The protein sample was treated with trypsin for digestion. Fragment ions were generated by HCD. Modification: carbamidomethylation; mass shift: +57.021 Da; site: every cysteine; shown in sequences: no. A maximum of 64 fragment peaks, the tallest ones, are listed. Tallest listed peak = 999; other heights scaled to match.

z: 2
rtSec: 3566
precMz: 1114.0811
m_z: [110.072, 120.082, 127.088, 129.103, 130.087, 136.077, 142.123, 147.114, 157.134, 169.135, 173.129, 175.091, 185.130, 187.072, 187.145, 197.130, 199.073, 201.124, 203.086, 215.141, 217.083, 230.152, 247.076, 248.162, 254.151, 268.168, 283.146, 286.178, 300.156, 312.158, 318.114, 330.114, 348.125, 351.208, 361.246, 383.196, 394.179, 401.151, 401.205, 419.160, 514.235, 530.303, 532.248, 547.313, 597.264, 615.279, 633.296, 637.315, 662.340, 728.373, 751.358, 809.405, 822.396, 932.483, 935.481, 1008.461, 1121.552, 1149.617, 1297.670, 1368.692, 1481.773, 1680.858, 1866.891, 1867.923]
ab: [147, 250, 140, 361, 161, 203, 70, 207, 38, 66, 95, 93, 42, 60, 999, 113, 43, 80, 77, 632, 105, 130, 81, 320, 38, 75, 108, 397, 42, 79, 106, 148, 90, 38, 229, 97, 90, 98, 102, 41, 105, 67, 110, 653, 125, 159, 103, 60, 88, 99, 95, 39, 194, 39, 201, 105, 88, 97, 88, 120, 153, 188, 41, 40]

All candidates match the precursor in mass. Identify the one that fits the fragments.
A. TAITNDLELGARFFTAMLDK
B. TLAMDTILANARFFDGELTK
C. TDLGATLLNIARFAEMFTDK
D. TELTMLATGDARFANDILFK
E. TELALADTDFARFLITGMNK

B, sequence TLAMDTILANARFFDGELTK. b and y ions that find a matching peak: 2 for A, 14 for B, 2 for C, 1 for D and 1 for E.

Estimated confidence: confident, 98%
Peak identities: 147.11 (y1) | 248.16 (y2) | 361.25 (y3) | 547.31 (y5) | 662.34 (y6) | 809.41 (y7) | 1297.67 (y11) | 1368.69 (y12) | 1481.77 (y13) | 215.14 (b2) | 286.18 (b3) | 532.25 (b5) | 633.30 (b6) | 1680.86 (b15) | 129.10 (y1-H2O) | 130.09 (y1-NH3) | 230.15 (y2-H2O) | 197.13 (b2-H2O) | 268.17 (b3-H2O) | 514.24 (b5-H2O) | 615.28 (b6-H2O) | 728.37 (b7-H2O) | 187.15 (a2) | 157.13 (LA-CO internal) | 175.09 (AM-CO internal) | 185.13 (LA internal) | 187.07 (GE internal) | 199.07 (DT-H2O internal) | 203.09 (AM internal) | 217.08 (DT internal) | 247.08 (MD internal) | 300.16 (GEL internal) | 318.11 (AMD internal) | 330.11 (MDT-H2O internal) | 348.13 (MDT internal) | 401.21 (GELT internal) | 419.16 (AMDT internal) | 120.08 (F immonium)